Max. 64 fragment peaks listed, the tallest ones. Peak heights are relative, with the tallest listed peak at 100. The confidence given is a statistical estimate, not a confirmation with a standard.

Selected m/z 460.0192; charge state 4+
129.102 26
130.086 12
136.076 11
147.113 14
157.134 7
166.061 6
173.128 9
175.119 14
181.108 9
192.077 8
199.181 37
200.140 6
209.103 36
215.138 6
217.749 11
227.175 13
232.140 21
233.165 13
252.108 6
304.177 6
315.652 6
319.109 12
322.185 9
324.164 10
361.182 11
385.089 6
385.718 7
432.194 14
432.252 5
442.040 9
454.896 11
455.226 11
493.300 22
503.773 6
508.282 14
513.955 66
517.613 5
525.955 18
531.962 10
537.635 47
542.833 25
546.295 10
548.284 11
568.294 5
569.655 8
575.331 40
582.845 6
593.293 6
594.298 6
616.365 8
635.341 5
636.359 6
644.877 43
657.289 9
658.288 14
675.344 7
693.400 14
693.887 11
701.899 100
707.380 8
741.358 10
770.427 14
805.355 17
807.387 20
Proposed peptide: ILAHNGFVGRLIGKEGR
P(correct): 0.99
Modified residues: none | Calculated mass: 1836.0482 Da | Bonds covered: 12 of 16 | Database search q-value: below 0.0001 | Protein: Insulin-like growth factor 2 mRNA-binding protein 2 (Igf2bp2, Q5SF07) | Neutral mass: 1836.048 Da
Annotation:
129.102 26 ?
130.086 12 ?
136.076 11 ?
147.113 14 ?
157.134 7 ?
166.061 6 ?
173.128 9 ?
175.119 14 y1
181.108 9 internal-AH-28
192.077 8 ?
199.181 37 a2
200.140 6 ?
209.103 36 internal-AH
215.138 6 ?
217.749 11 ?
227.175 13 b2
232.140 21 y2
233.165 13 ?
252.108 6 internal-HN
304.177 6 ?
315.652 6 ?
319.109 12 ?
322.185 9 internal-LAH
324.164 10 ?
361.182 11 y3
385.089 6 ?
385.718 7 y14^4
432.194 14 ?
432.252 5 ?
442.040 9 ?
454.896 11 ?
455.226 11 ?
493.300 22 y9^2
503.773 6 ?
508.282 14 ?
513.955 66 y14^3
517.613 5 ?
525.955 18 ?
531.962 10 ?
537.635 47 y15^3
542.833 25 y10^2
546.295 10 y5
548.284 11 ?
568.294 5 ?
569.655 8 ?
575.331 40 y16^3
582.845 6 ?
593.293 6 ?
594.298 6 ?
616.365 8 y11^2
635.341 5 ?
636.359 6 y12-17^2
644.877 43 y12^2
657.289 9 ?
658.288 14 ?
675.344 7 ?
693.400 14 ?
693.887 11 ?
701.899 100 y13^2
707.380 8 ?
741.358 10 ?
770.427 14 y14^2
805.355 17 ?
807.387 20 ?

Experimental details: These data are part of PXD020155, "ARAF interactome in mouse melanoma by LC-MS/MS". Sample from Mus musculus. Sample conditions: strain: NRAS-mutated mouse melanoma cells; material: cultured melanoma cells; medium: HAM F-12 with 10% fetal bovine serum; extract: anti-ARAF immunoprecipitation, on-bead tryptic digest. Digested with trypsin. Setup: Q Exactive HF-X, HCD.